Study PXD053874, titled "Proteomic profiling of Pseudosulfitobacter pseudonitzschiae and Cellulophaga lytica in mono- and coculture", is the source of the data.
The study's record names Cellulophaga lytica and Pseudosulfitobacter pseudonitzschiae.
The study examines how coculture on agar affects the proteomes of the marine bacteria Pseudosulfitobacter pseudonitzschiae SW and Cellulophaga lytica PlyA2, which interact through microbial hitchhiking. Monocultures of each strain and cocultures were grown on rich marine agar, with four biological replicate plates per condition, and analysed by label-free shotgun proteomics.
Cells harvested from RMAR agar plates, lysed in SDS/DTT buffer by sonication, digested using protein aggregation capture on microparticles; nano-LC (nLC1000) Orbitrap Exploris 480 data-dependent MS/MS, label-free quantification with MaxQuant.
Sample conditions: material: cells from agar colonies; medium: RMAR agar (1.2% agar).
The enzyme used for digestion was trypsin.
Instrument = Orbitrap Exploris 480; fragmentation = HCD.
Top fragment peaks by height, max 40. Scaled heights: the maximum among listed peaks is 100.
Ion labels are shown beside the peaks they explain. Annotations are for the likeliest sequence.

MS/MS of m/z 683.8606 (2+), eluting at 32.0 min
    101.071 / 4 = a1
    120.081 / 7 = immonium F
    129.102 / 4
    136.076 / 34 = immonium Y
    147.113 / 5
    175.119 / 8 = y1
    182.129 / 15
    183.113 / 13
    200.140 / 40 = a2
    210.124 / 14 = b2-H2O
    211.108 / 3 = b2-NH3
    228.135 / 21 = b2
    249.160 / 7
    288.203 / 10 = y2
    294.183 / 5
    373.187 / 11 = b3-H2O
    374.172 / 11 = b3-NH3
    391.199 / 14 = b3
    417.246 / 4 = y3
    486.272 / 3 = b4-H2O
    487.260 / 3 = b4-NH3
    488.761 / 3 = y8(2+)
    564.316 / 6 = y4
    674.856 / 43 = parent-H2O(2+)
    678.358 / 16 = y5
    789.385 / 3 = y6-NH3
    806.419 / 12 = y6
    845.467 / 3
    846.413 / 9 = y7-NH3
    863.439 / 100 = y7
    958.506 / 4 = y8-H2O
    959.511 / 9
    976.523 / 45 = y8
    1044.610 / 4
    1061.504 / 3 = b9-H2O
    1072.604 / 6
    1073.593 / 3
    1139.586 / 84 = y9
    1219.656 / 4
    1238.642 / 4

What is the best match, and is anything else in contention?
1. QVYLGQNFELR	99%

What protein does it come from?
Fe(3+)-transporting ATPase (Celly_0034, F0RFC7, Cellulophaga lytica), residues 233 to 243.

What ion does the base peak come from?
The identity of the m/z 863.439 peak is y7: the last 7 residues (GQNFELR), charge 1+.

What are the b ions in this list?
b2 and b3.